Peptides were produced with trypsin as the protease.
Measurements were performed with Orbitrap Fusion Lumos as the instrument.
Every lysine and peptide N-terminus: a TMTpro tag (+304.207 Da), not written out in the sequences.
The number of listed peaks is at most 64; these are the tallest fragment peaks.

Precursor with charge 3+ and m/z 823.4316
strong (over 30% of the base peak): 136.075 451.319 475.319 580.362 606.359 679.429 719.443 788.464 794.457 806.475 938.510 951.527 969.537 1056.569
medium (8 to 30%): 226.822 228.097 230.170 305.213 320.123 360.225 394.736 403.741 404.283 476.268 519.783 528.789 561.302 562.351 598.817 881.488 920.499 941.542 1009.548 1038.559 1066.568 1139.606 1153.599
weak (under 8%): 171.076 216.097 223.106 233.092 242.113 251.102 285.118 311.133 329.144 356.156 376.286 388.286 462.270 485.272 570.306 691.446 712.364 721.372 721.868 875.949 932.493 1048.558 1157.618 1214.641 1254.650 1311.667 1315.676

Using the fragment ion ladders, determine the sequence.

The neutral mass calculated from the precursor m/z 823.4316 and charge 3+ is 2467.273 Da.

y-ion series, C-terminus onward, starting at 19.018 (water plus a proton):
y1 451.319: +432.301 = K(+304.21)
y2 580.362: +129.043 = E
y3 679.429: +99.067 = V
y4 794.457: +115.028 = D
y5 881.488: +87.031 = S
y6 938.510: +57.022 = G
y7 1009.548: +71.038 = A
y8 1066.568: +57.020 = G
y9 1153.599: +87.031 = S
y10 1254.650: +101.051 = T
y11 1311.667: +57.017 = G
Spacing between the final y ion and MH+: 1156.61 = a stretch that the mass alone does not identify

b series read N-terminus first; origin at a proton (1.007):
b1 404.283: +403.276 = V with the terminal +304.21
b2 475.319: +71.036 = A
b3 606.359: +131.040 = M
b4 719.443: +113.084 = L/I
b5 806.475: +87.032 = S
b6 969.537: +163.062 = Y
b7 1056.569: +87.032 = S
b8 1157.618: +101.049 = T
b9 1214.641: +57.023 = G
b10 1315.676: +101.035 = T

The peptide VAMLSYSTGTSGAGSDVEK is the match, with a theoretical mass of 2467.276 Da. These steps cannot tell L from I.

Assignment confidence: 99%
Peak assignments: 136.075 immonium Y | 216.097 int. SGA | 223.106 int. SY-CO | 233.092 int. SY-H2O | 251.102 int. SY | 305.213 tag ion | 376.286 a1 | 404.283 b1 | 451.319 y1 | 475.319 b2 | 562.351 y2-H2O | 580.362 y2 | 606.359 b3 | 679.429 y3 | 691.446 a4 | 719.443 b4 | 788.464 b5-H2O | 794.457 y4 | 806.475 b5 | 881.488 y5 | 920.499 y6-H2O | 938.510 y6 | 941.542 a6 | 951.527 b6-H2O | 969.537 b6 | 1009.548 y7 | 1038.559 b7-H2O | 1048.558 y8-H2O | 1056.569 b7 | 1066.568 y8 | 1139.606 b8-H2O | 1153.599 y9 | 1157.618 b8 | 1214.641 b9 | 1254.650 y10 | 1311.667 y11 | 1315.676 b10